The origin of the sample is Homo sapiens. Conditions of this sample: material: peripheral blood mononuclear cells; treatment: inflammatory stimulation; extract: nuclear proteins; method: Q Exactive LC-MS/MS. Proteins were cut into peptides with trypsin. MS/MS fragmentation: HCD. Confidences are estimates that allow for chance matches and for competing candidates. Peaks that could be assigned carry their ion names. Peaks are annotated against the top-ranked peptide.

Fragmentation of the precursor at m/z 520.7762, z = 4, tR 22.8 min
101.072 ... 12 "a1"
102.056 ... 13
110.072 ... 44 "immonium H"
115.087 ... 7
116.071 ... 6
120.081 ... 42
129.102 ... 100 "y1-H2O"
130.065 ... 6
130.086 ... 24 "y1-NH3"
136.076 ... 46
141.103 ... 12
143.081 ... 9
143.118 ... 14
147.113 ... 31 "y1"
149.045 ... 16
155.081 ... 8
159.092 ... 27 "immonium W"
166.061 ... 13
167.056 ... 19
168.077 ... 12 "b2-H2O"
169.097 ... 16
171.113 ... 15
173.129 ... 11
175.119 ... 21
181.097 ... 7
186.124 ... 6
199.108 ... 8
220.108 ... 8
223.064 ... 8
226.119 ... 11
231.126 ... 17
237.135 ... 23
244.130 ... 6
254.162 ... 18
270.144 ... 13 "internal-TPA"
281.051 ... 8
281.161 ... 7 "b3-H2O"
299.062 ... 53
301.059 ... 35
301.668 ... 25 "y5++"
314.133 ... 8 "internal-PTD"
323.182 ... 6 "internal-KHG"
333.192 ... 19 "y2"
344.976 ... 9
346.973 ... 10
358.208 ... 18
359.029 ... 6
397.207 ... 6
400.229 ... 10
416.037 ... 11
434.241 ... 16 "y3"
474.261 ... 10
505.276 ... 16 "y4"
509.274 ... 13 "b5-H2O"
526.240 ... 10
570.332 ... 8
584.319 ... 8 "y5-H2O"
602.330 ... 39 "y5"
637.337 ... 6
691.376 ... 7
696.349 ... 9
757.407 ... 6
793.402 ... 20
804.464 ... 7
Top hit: QGLLDKHGKPTDSTPATWK (90%)
PTMs: none
Formula: C92H146N26O29
Theoretical neutral mass: 2079.0749 Da
Precursor mass error: +0.4 ppm
Bond coverage: 5 of 18
Protein match: H/ACA ribonucleoprotein complex subunit DKC1 (DKC1, O60832)
Protein positions: 395-413
Species: Homo sapiens
Precursor neutral mass: 2079.076 Da
Residues whose order the peaks leave open: Q1-T14